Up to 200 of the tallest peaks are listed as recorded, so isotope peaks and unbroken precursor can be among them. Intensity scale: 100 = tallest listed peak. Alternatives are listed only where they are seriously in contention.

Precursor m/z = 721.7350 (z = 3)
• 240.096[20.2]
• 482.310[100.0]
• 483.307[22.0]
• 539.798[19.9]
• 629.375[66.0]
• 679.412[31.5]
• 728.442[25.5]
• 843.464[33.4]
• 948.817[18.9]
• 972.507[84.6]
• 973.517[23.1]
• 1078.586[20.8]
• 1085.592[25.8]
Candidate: IAAGGPVLAEQAIEDVFPLPR
Chance of being right: 0.90
Elemental formula: C99H159N25O29 | Precursor mass error: +4.4 ppm | Matched intensity: 84% | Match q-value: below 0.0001 | Measured neutral mass: 2162.183 Da | Residues whose order the peaks leave open: I1-L8, A9-A12, P18-R21
Assigned peaks: y4 (482.310), y5 (629.375), b8 (679.412), y6 (728.442), y7 (843.464), y8 (972.507), y8+i (973.517), b12 (1078.586), y9 (1085.592)

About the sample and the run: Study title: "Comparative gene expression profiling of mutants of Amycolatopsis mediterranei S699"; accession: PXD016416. Taxonomy: Amycolatopsis mediterranei S699. Sample details: material: cells. Enzyme used for proteolysis: trypsin. Note that the instrument was Q Exactive.